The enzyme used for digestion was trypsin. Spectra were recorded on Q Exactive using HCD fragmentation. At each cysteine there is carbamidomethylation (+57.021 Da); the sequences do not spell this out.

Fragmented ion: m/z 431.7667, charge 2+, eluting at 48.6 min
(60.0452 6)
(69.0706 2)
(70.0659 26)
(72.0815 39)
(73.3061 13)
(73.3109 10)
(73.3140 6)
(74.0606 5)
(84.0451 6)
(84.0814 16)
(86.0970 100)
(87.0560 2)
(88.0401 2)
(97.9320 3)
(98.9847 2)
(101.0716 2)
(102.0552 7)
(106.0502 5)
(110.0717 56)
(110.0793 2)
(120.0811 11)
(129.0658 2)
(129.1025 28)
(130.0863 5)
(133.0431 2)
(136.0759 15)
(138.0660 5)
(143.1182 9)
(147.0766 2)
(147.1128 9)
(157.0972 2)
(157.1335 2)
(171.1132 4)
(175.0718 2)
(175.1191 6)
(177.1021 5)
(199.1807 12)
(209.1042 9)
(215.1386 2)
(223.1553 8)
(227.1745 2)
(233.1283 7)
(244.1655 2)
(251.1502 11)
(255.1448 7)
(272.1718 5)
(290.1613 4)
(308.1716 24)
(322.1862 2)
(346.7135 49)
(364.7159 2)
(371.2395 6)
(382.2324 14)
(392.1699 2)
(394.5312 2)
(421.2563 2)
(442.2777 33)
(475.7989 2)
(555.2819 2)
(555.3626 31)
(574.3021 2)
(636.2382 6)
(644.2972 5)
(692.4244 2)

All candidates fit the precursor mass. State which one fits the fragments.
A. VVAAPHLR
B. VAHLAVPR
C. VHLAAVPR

Option B.

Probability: 99%
Ion assignments: [(70.0659, "imm. P"), (72.0815, "imm. V"), (86.0970, "imm. L/I"), (110.0717, "imm. H"), (143.1182, "a2+"), (171.1132, "b2+"), (175.1191, "y1+"), (209.1042, "internal AH"), (223.1553, "internal HL-CO"), (251.1502, "internal HL"), (255.1448, "y2-NH3+"), (272.1718, "y2+"), (290.1613, "b3-H2O+"), (308.1716, "b3+"), (322.1862, "internal AHL"), (346.7135, "y6++"), (371.2395, "y3+"), (382.2324, "y7++"), (421.2563, "b4+"), (442.2777, "y4+"), (555.3626, "y5+"), (692.4244, "y6+")]